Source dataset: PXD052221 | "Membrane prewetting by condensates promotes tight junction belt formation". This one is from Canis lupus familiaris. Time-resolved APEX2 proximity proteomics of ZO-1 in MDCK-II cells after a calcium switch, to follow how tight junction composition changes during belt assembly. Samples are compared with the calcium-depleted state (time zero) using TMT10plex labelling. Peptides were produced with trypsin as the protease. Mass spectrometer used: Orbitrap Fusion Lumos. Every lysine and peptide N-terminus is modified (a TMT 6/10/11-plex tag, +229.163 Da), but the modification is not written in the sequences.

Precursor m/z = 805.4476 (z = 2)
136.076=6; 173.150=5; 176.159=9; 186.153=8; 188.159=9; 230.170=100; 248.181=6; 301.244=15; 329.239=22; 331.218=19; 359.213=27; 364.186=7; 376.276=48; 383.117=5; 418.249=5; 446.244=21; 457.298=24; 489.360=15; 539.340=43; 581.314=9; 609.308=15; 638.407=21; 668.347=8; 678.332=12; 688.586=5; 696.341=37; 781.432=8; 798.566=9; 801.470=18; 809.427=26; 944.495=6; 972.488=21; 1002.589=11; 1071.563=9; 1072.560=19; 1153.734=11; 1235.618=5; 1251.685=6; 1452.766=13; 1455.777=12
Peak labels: 136.076 [Imm-Y] | 230.170 [intact tag] | 331.218 [a1] | 359.213 [b1] | 364.186 [internal YSI] | 376.276 [y1] | 418.249 [a2] | 446.244 [b2] | 539.340 [y2] | 581.314 [a3] | 609.308 [b3] | 638.407 [y3] | 668.347 [a4] | 678.332 [b4-H2O] | 696.341 [b4] | 781.432 [a5] | 801.470 [y4] | 809.427 [b5] | 944.495 [a6] | 972.488 [b6] | 1071.563 [b7] | 1251.685 [y8]
Assignment: ESYSIYVYK
Confidence in the match: 0.99
Could also be: -
Modified residues: only the fixed ones
Formula: C71[13C]8H118N12[15N]2O21
Calculated monoisotopic mass: 1608.8805 Da
Error: +0.1 ppm
Share of listed intensity explained: 70%
Cleavages seen: 8 of 8
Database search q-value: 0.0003
Neutral mass: 1608.881 Da